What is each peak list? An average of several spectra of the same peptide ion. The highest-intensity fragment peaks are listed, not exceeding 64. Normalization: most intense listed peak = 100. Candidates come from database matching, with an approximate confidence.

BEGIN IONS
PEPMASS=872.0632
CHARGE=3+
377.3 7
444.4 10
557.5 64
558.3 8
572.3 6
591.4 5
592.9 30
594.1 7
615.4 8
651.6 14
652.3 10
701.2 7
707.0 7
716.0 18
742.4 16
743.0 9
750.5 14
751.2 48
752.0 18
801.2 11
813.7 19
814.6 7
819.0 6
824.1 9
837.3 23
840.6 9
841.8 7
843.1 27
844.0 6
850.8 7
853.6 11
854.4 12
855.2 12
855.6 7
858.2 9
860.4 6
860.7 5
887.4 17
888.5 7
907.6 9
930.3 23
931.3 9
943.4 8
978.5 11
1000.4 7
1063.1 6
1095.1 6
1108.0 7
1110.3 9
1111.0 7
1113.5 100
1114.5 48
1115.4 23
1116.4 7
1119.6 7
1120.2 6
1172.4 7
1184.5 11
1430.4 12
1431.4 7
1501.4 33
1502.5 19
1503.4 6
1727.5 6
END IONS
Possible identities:
1. AAEQSQDAEGGAGEEAPEPAQTLTEK [0.99]
Mods: none
Molecular formula: C106H168N30O47
Intensity explained: 68%
Bond coverage: 14 of 25
Stretches of unproven order: A1-Q4, S5-Q6, G10-A12, P17-E18, P19-Q21, T24-K26
Peak labels: {"377.3": "y3", "591.4": "y5", "887.4": "y8", "444.4": "y8(2+)", "1113.5": "y10", "557.5": "y10(2+)", "1184.5": "y11", "592.9": "y11(2+)", "750.5": "y14(2+)", "843.1": "y17(2+)", "907.6": "y18(2+)", "943.4": "y19(2+)", "1000.4": "y20(2+)", "1108.0": "y22(2+)", "801.2": "b8", "930.3": "b9", "1172.4": "b13", "651.6": "b14(2+)", "1430.4": "b15", "716.0": "b15(2+)", "1501.4": "b16", "751.2": "b16(2+)", "1727.5": "b18", "1063.1": "b22(2+)", "1119.6": "b23(2+)", "701.2": "y6-18", "742.4": "b16-18(2+)", "1110.3": "b23-18(2+)", "888.5": "y8 13C", "931.3": "b9 13C", "1114.5": "y10 13C", "1431.4": "b15 13C", "1502.5": "b16 13C"}

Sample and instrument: Sampled organism(s): Rattus norvegicus. Fragmentation by CID. Fragment tolerance: 0.5 m/z.